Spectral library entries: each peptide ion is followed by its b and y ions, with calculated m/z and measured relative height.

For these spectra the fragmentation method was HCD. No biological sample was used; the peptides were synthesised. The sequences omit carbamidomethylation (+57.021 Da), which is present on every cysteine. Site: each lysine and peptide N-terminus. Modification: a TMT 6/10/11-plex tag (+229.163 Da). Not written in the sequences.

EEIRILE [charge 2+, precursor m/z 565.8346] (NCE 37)
```
772.456	220 y6+
643.414	549 y5+
601.339	270 b3+
530.330	70 y4+
492.308	400 b6++
488.255	799 b2+
435.766	300 b5++
379.224	999 b4++
374.229	30 y3+
359.213	260 b1+
261.145	270 y2+
148.060	160 y1+
```

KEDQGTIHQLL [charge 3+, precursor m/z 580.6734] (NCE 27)
```
748.417	166 b9++
684.388	999 b8++
615.858	583 b7++
559.316	166 b6++
510.303	83 y4+
416.252	166 b3++
373.245	83 y3+
```

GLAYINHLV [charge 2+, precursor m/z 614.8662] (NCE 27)
```
998.562	40 b7+
861.503	310 b6+
747.460	80 b5+
634.376	60 b4+
556.327	689 b8++
499.785	999 b7++
482.272	30 y4+
471.313	20 b3+
368.229	70 y3+
231.170	30 y2+
```

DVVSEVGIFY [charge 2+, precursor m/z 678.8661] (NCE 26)
```
1175.651	20 b9+
1028.583	839 b8+
915.498	999 b7+
858.477	140 b6+
759.409	200 b5+
630.366	10 b4+
598.324	10 y5+
543.334	40 b3+
444.266	20 b2+
329.150	440 y2+
182.081	50 y1+
```

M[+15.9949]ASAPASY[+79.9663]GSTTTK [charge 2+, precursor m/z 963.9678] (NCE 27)
```
1551.660	40 b13+
1550.730	160 y13+
1479.693	190 y12+
1392.661	170 y11+
1321.624	939 y10+
1224.571	50 y9+
1161.485	30 b9+
1153.534	140 y8+
1104.463	40 b8+
1066.502	80 y7+
861.434	50 b7+
823.472	110 y6+
774.402	150 b6+
766.451	30 y5+
679.419	70 y4+
661.316	50 y10++
606.312	999 b4+
578.371	70 y3+
535.275	330 b3+
477.323	150 y2+
448.243	230 b2+
377.206	280 b1+
376.276	290 y1+
```

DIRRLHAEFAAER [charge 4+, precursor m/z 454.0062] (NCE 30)
```
593.304	20 y5+
546.969	10 b12+++
503.954	10 b11+++
490.276	999 y12+++
480.275	10 b10+++
456.596	10 b9+++
446.236	20 y4+
407.574	20 b8+++
375.199	10 y3+
345.197	380 b1+
175.119	40 y1+
```

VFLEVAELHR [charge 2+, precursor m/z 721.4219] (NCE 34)
```
1267.725	150 b9+
1130.666	310 b8+
1113.605	829 y9+
1017.582	629 b7+
966.537	280 y8+
888.539	230 b6+
853.453	240 y7+
817.502	290 b5+
724.410	360 y6+
718.434	569 b4+
634.366	90 b9++
625.342	150 y5+
589.391	250 b3+
557.306	20 y9++
554.305	60 y4+
476.307	410 b2+
425.262	500 y3+
329.239	929 b1+
312.178	130 y2+
175.119	999 y1+
```

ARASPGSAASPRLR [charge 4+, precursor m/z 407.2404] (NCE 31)
```
585.323	100 y12++
549.804	100 y11++
543.299	200 b10++
506.288	999 y10++
499.783	699 b9++
484.614	100 b13+++
464.264	999 b8++
457.762	699 y9++
446.919	400 b12+++
429.251	400 y8++
428.746	500 b7++
385.735	100 y7++
385.230	100 b6++
337.861	400 y10+++
308.192	200 b4++
271.182	100 y4++
264.676	100 b3++
229.158	300 b2++
175.119	300 y1+
```

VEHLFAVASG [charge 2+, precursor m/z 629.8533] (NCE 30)
```
1025.598	10 b7+
926.530	40 b6+
855.493	40 b5+
708.424	70 b4+
595.340	140 b3+
592.337	20 b9++
548.821	100 b8++
513.303	230 b7++
463.768	999 b6++
458.281	20 b2+
428.250	410 b5++
234.108	20 y3+
163.071	30 y2+
```